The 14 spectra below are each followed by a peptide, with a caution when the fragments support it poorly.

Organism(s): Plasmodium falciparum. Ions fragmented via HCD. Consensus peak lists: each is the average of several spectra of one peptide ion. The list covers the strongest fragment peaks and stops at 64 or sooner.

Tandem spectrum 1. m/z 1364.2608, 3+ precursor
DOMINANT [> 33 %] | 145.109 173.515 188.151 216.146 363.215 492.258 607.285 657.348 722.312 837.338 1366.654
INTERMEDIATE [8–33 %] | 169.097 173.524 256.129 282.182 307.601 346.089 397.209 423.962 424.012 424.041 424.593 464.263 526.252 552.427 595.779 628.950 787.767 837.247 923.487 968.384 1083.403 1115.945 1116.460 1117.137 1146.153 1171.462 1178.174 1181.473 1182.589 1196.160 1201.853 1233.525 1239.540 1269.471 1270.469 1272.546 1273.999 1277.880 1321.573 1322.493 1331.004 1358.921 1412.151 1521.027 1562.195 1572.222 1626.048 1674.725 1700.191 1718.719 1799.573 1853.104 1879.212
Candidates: {"(itraq4)-AFEDDDMDADNTEDDK(itraq4)DEADDASQQK(itraq4)SPAIDEL": "probable"}
Order not shown by the fragments: A9-D10, N11-D17, E18-D21, A22-S27, P28-L33
Explained peaks: [(657.348, "y6"), (1562.195, "y26++"), (216.146, "b1"), (363.215, "b2"), (492.258, "b3"), (607.285, "b4"), (722.312, "b5"), (837.338, "b6"), (968.384, "b7"), (1083.403, "b8"), (1269.471, "b10"), (1115.945, "b17++"), (1331.004, "b21++"), (1171.462, "b18-H2O++"), (1322.493, "b21-NH3++"), (188.151, "a1"), (464.263, "a3"), (169.097, "internal-PA"), (256.129, "internal-SPA"), (282.182, "internal-PAI"), (346.089, "internal-DDD"), (397.209, "internal-PAID"), (526.252, "internal-PAIDE"), (145.109, "cleaved tag"), (1116.460, "b17++ M+1"), (1270.469, "b10 M+1")]

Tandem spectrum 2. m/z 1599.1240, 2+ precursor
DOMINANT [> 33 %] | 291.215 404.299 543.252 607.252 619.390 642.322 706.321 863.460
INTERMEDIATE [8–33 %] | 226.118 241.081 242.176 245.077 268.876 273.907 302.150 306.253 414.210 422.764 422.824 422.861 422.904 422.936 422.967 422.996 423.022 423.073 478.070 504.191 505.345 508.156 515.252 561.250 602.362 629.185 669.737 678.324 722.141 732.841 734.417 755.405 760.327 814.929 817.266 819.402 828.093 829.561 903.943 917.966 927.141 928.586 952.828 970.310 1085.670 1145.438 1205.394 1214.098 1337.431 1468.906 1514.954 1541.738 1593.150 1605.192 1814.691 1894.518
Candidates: {"(itraq4)-EGM(ox)EVLS(ph)S(ph)DEEEEEEYEEDNTLK(itraq4)": "favoured", "(itraq4)-EGM(ox)EVLS(ph)SDEEEEEEY(ph)EEDNTLK(itraq4)": "outside chance", "(itraq4)-EGM(ox)EVLSS(ph)DEEEEEEY(ph)EEDNTLK(itraq4)": "outside chance"}
The peaks do not settle the modification site.
Explained peaks (first sequence): [(291.215, "y1"), (404.299, "y2"), (505.345, "y3"), (619.390, "y4"), (734.417, "y5"), (863.460, "y6"), (607.252, "b4"), (706.321, "b5"), (819.402, "b6"), (602.362, "y4-NH3"), (414.210, "b3-CH4SO"), (543.252, "b4-CH4SO"), (642.322, "b5-CH4SO"), (755.405, "b6-CH4SO"), (678.324, "a5")]

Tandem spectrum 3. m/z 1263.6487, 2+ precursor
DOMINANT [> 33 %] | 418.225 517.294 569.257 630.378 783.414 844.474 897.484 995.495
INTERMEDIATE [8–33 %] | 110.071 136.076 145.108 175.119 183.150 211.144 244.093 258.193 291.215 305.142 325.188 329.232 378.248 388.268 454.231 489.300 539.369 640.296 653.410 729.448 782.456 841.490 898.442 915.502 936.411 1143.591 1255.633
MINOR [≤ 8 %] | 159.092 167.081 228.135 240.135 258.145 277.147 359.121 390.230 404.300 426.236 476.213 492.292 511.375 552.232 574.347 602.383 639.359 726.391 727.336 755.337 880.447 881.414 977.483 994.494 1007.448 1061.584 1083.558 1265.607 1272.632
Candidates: {"(itraq4)-C(cam)LVIVDAQNDFLPNGSFNSK(itraq4)": "secure"}
Order not shown by the fragments: A7-D10, F11-N14
Explained peaks: [(291.215, "y1"), (378.248, "y2"), (492.292, "y3"), (639.359, "y4"), (726.391, "y5"), (783.414, "y6"), (305.142, "b1"), (418.225, "b2"), (517.294, "b3"), (630.378, "b4"), (729.448, "b5"), (844.474, "b6"), (1272.632, "b10"), (977.483, "y8-NH3"), (277.147, "a1"), (390.230, "a2"), (489.300, "a3"), (602.383, "a4"), (183.150, "internal-LP-CO"), (211.144, "internal-LP"), (325.188, "internal-LPN"), (145.108, "cleaved tag")]

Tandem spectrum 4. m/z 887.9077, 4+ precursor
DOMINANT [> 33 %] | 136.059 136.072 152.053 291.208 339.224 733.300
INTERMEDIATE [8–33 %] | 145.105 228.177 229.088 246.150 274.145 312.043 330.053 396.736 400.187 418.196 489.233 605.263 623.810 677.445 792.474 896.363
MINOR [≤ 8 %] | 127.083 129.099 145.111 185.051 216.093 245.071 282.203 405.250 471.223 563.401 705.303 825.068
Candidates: {"(itraq4)-EGSADEYSQDNNNNK(itraq4)TDDQNNDDNK(itraq4)K(itraq4)": "probable"}
Order not shown by the fragments: G2-S3, D5-E6, S8-D22
Explained peaks: [(291.208, "y1"), (563.401, "y2"), (282.203, "y2++"), (677.445, "y3"), (339.224, "y3++"), (792.474, "y4"), (396.736, "y4++"), (274.145, "b1"), (418.196, "b3"), (489.233, "b4"), (733.300, "b6"), (896.363, "b7"), (623.810, "y8-NH3++"), (400.187, "b3-H2O"), (471.223, "b4-H2O"), (246.150, "a1"), (705.303, "a6"), (216.093, "internal-SQ"), (229.088, "internal-NN"), (245.071, "internal-DE"), (136.072, "imm Y"), (145.105, "cleaved tag")]

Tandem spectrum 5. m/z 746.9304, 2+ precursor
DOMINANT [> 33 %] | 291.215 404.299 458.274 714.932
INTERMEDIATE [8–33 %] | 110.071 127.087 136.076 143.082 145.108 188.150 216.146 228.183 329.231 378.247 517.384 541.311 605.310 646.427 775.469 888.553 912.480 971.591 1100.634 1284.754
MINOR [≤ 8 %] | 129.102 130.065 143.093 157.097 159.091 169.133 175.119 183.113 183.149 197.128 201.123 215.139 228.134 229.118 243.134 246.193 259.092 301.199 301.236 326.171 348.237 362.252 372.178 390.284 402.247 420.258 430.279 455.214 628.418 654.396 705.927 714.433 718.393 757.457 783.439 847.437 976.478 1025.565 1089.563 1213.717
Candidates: {"(itraq4)-ALEM(ox)IEELLK(itraq4)": "secure"}
Order not shown by the fragments: none
Explained peaks: [(291.215, "y1"), (404.299, "y2"), (517.384, "y3"), (646.427, "y4"), (775.469, "y5"), (888.553, "y6"), (216.146, "b1"), (329.231, "b2"), (458.274, "b3"), (605.310, "b4"), (718.393, "b5"), (847.437, "b6"), (976.478, "b7"), (1089.563, "b8"), (628.418, "y4-H2O"), (757.457, "y5-H2O"), (971.591, "y7-CH4SO"), (1100.634, "y8-CH4SO"), (1213.717, "y9-CH4SO"), (541.311, "b4-CH4SO"), (654.396, "b5-CH4SO"), (783.439, "b6-CH4SO"), (912.480, "b7-CH4SO"), (1025.565, "b8-CH4SO"), (188.150, "a1"), (301.236, "a2"), (430.279, "a3"), (714.932, "prec-CH4SO++"), (215.139, "internal-LE-CO"), (243.134, "internal-LE"), (259.092, "internal-EE"), (372.178, "internal-IEE"), (145.108, "cleaved tag")]

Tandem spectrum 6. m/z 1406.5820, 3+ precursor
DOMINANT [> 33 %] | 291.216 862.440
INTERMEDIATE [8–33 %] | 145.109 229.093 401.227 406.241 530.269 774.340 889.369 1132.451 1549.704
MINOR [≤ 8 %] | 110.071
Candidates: {"(itraq4)-GAGAEEDDENNS(ph)NLDNTNNENNINMNNDVNNDLDK(itraq4)": "favoured", "(itraq4)-GAGAEEDDENNSNLDNT(ph)NNENNINMNNDVNNDLDK(itraq4)": "outside chance"}
The peaks do not settle the modification site.
Explained peaks (first sequence): [(291.216, "y1"), (406.241, "y2"), (862.440, "y6"), (1549.704, "y12"), (401.227, "b4"), (530.269, "b5"), (774.340, "b7"), (889.369, "b8"), (1132.451, "b10"), (229.093, "internal-NN"), (145.109, "cleaved tag")]

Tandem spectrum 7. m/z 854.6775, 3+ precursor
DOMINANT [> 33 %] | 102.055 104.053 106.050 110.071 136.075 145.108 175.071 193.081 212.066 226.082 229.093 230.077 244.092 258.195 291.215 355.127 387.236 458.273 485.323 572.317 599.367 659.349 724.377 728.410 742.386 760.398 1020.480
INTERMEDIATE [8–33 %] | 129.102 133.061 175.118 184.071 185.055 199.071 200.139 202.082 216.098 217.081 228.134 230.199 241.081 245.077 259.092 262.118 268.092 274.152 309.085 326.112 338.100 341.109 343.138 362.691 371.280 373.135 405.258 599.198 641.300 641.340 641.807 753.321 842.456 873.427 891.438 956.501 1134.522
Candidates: {"(itraq4)-ELANSTMENFNENDDENEESS": "secure"}
Order not shown by the fragments: F10-E19
Explained peaks: [(106.050, "y1"), (193.081, "y2"), (274.152, "b1"), (387.236, "b2"), (458.273, "b3"), (572.317, "b4"), (659.349, "b5"), (760.398, "b6"), (891.438, "b7"), (1020.480, "b8"), (1134.522, "b9"), (175.071, "y2-H2O"), (641.340, "b5-H2O"), (742.386, "b6-H2O"), (873.427, "b7-H2O"), (355.127, "internal-ENE-H2O"), (373.135, "internal-ENE"), (102.055, "imm E"), (104.053, "imm M"), (145.108, "cleaved tag")]

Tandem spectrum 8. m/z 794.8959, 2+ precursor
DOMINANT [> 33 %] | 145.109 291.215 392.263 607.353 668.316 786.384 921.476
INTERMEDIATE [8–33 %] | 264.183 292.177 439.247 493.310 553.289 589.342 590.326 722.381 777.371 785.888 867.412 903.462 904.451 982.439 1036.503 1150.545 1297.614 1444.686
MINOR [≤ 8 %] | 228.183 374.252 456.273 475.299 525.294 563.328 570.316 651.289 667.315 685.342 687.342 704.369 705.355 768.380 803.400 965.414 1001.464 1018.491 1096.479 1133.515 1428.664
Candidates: {"(itraq4)-FFNDQADNTTK(itraq4)": "secure"}
Order not shown by the fragments: Q5-A6
Explained peaks: [(291.215, "y1"), (392.263, "y2"), (493.310, "y3"), (607.353, "y4"), (722.381, "y5"), (921.476, "y7"), (1036.503, "y8"), (1150.545, "y9"), (1297.614, "y10"), (292.177, "b1"), (439.247, "b2"), (553.289, "b3"), (668.316, "b4"), (867.412, "b6"), (982.439, "b7"), (1096.479, "b8"), (374.252, "y2-H2O"), (475.299, "y3-H2O"), (589.342, "y4-H2O"), (590.326, "y4-NH3"), (704.369, "y5-H2O"), (705.355, "y5-NH3"), (903.462, "y7-H2O"), (904.451, "y7-NH3"), (1018.491, "y8-H2O"), (1133.515, "y9-NH3"), (651.289, "b4-NH3"), (965.414, "b7-NH3"), (264.183, "a1"), (525.294, "a3"), (785.888, "prec-H2O++"), (786.384, "prec-NH3++"), (145.109, "cleaved tag")]

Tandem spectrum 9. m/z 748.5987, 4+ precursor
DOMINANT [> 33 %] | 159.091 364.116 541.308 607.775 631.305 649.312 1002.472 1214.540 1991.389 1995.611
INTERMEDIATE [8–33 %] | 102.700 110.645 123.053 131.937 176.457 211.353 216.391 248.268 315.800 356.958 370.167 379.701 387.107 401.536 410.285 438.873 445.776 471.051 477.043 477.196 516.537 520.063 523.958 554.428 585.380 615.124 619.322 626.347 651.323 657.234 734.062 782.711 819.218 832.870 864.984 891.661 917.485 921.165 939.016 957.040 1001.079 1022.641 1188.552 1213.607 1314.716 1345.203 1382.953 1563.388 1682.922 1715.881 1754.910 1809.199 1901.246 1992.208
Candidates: {"(itraq4)-DLEELEEWISEM(ox)LPTAC(cam)DESYK(itraq4)": "uncertain"}
Explained peaks: [(541.308, "y3"), (1214.540, "y9"), (607.775, "y9++"), (631.305, "b4"), (1002.472, "b7"), (1188.552, "b8"), (364.116, "internal-SEM(ox)"), (477.196, "internal-ISEM(ox)"), (159.091, "imm W")]

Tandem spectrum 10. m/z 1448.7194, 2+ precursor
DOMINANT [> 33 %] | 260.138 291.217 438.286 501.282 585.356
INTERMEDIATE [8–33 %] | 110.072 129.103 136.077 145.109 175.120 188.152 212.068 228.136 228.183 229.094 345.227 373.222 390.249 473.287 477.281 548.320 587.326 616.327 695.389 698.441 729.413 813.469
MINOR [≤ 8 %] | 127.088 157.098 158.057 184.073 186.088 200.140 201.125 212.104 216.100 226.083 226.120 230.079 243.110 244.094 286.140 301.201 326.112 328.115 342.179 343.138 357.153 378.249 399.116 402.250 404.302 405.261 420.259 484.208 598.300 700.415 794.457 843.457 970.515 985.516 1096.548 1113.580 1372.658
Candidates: {"(itraq4)-DIQNINQNNNIVGSDQGDDIFFK(itraq4)": "secure"}
Order not shown by the fragments: N4-Q7, N8-V12, G13-D15, G17-D18
Explained peaks: [(291.217, "y1"), (438.286, "y2"), (585.356, "y3"), (698.441, "y4"), (813.469, "y5"), (985.516, "y7"), (1113.580, "y8"), (1372.658, "y11"), (260.138, "b1"), (373.222, "b2"), (501.282, "b3"), (970.515, "b7"), (1096.548, "y8-NH3"), (598.300, "b4-NH3"), (345.227, "a2"), (473.287, "a3"), (129.103, "internal-VG-CO"), (157.098, "internal-VG"), (186.088, "internal-QG"), (200.140, "internal-NI-CO"), (216.100, "internal-DQ-CO"), (228.136, "internal-NI"), (229.094, "internal-NN"), (243.110, "internal-QN"), (244.094, "internal-DQ"), (342.179, "internal-NIN"), (343.138, "internal-NNN"), (357.153, "internal-NQN"), (145.109, "cleaved tag")]

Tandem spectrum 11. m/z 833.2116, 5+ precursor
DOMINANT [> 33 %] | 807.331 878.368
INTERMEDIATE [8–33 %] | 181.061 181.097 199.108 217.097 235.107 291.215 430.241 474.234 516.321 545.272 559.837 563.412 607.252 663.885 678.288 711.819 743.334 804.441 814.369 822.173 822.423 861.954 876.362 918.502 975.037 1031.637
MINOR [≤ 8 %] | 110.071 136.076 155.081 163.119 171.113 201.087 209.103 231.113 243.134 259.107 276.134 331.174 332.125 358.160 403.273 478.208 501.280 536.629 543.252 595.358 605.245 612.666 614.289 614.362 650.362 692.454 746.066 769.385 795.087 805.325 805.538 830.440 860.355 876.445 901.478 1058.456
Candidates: {"(itraq4)-ADM(ox)EAEAPTFQALEDFSAELIDSGHHASPEIEK(itraq4)K(itraq4)": "secure"}
Order not shown by the fragments: A1-D2, P8-L13, E14-D15, S17-E19, S23-H25, P29-E30
Explained peaks: [(291.215, "y1"), (563.412, "y2"), (692.454, "y3"), (805.538, "y4"), (403.273, "y4++"), (1031.637, "y6"), (516.321, "y6++"), (559.837, "y7++"), (595.358, "y8++"), (663.885, "y9++"), (804.441, "y12++"), (536.629, "y12+++"), (861.954, "y13++"), (918.502, "y14++"), (612.666, "y14+++"), (975.037, "y15++"), (650.362, "y15+++"), (746.066, "y18+++"), (795.087, "y19+++"), (876.445, "y21+++"), (331.174, "b2"), (478.208, "b3"), (607.252, "b4"), (678.288, "b5"), (807.331, "b6"), (878.368, "b7"), (543.252, "b4-CH4SO"), (614.289, "b5-CH4SO"), (743.334, "b6-CH4SO"), (814.369, "b7-CH4SO"), (860.355, "b7-H2O"), (1058.456, "b9-H2O"), (171.113, "internal-PT-CO"), (181.097, "internal-PT-H2O"), (199.108, "internal-PT"), (201.087, "internal-EA"), (209.103, "internal-HA"), (217.097, "internal-FS-H2O"), (235.107, "internal-FS"), (243.134, "internal-LE"), (276.134, "internal-FQ"), (358.160, "internal-LED"), (474.234, "internal-PTFQ"), (545.272, "internal-PTFQA"), (110.071, "imm H")]

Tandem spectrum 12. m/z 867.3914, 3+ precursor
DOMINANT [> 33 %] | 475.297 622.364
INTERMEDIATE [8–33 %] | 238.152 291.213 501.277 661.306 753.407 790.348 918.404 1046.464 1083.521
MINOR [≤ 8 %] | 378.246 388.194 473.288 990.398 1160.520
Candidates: {"(itraq4)-ENLC(cam)EQQNNDETNNMFPSK(itraq4)": "secure"}
Order not shown by the fragments: E1-N2, N8-N14
Explained peaks: [(291.213, "y1"), (378.246, "y2"), (475.297, "y3"), (238.152, "y3++"), (622.364, "y4"), (753.407, "y5"), (388.194, "b2"), (501.277, "b3"), (661.306, "b4"), (790.348, "b5"), (918.404, "b6"), (1046.464, "b7")]

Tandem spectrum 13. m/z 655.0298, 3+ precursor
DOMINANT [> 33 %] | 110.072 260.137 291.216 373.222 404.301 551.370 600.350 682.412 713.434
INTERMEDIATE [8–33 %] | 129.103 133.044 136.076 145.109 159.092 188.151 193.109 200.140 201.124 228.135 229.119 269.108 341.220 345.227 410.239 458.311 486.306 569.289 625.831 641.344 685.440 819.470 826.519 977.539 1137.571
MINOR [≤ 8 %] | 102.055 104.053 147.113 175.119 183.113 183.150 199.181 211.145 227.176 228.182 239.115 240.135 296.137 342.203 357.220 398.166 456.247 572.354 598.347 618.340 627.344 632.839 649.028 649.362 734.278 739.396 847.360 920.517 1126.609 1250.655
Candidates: {"(itraq4)-DLINILC(cam)GTHMFLK(itraq4)": "secure"}
Order not shown by the fragments: none
Explained peaks: [(291.216, "y1"), (404.301, "y2"), (551.370, "y3"), (682.412, "y4"), (819.470, "y5"), (410.239, "y5++"), (920.517, "y6"), (977.539, "y7"), (1137.571, "y8"), (569.289, "y8++"), (1250.655, "y9"), (625.831, "y9++"), (739.396, "y11++"), (260.137, "b1"), (373.222, "b2"), (486.306, "b3"), (600.350, "b4"), (713.434, "b5"), (826.519, "b6"), (641.344, "b10++"), (1126.609, "b9-H2O"), (345.227, "a2"), (458.311, "a3"), (572.354, "a4"), (685.440, "a5"), (649.028, "prec-H2O+++"), (649.362, "prec-NH3+++"), (199.181, "internal-LI-CO"), (200.140, "internal-IN-CO"), (227.176, "internal-LI"), (228.135, "internal-IN"), (239.115, "internal-TH"), (269.108, "internal-HM"), (296.137, "internal-GTH"), (341.220, "internal-LIN"), (104.053, "imm M"), (110.072, "imm H"), (133.044, "imm C(cam)"), (145.109, "cleaved tag")]

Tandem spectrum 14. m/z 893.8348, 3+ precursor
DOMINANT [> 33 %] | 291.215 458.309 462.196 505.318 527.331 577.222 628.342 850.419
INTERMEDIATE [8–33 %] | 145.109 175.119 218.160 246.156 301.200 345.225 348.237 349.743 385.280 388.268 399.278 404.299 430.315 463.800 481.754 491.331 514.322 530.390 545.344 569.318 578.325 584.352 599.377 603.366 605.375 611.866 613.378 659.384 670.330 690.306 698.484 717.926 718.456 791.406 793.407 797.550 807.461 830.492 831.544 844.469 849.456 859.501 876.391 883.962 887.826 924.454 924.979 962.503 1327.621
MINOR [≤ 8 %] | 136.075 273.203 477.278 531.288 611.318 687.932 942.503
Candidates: {"(itraq4)-DSDDIK(itraq4)PSVSK(itraq4)EDLINSLK(itraq4)": "secure"}
Order not shown by the fragments: S2-D3, P7-V9, S10-D13
Explained peaks: [(291.215, "y1"), (404.299, "y2"), (491.331, "y3"), (605.375, "y4"), (718.456, "y5"), (831.544, "y6"), (717.926, "y10++"), (859.501, "y13++"), (807.461, "y18+++"), (462.196, "b3"), (577.222, "b4"), (690.306, "b5"), (962.503, "b6"), (481.754, "b6++"), (924.979, "b13++"), (273.203, "y1-H2O"), (887.826, "prec-H2O+++"), (145.109, "cleaved tag")]